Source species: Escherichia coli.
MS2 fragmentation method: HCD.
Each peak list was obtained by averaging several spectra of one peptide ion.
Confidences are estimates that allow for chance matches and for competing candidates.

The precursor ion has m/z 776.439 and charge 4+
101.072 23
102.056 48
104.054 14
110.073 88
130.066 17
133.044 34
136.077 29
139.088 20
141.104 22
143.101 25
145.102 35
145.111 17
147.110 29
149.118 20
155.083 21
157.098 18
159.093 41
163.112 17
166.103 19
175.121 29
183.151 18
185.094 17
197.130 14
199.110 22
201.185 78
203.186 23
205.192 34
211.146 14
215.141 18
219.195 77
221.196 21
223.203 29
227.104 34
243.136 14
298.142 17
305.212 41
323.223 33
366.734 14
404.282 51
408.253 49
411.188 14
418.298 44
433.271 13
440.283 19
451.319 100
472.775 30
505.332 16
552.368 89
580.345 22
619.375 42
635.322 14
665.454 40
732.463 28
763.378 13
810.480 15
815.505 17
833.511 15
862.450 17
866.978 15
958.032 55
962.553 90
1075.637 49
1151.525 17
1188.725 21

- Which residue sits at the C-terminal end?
  Lysine, symbol K.

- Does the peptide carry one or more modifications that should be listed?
  Yes, as follows: an iTRAQ 8-plex tag on the N-terminus, carbamidomethylation on C17 and an iTRAQ 8-plex tag on K22.

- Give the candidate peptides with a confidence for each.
  1) [iTRAQ8plex]-VTNLTELLPGITHEQVC[Carbamidomethyl]EVITK[iTRAQ8plex] (confident)

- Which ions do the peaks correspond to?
  101.072 is imm. Q, 102.056 is imm. E, 110.073 is imm. H, 133.044 is imm. C(cam), 305.212 is cleaved tag, 404.282 is b1, 451.319 is y1, 505.332 is b2, 552.368 is y2, 619.375 is b3, 635.322 is internal PGITHE, 665.454 is y3, 732.463 is b4, 815.505 is b5-H2O, 833.511 is b5, 958.032 is y14^2, 962.553 is b6, 1075.637 is b7, 1188.725 is b8

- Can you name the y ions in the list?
  y1, y2, y3 and y14.

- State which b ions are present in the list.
  b1, b2, b3, b4, b5, b6, b7 and b8.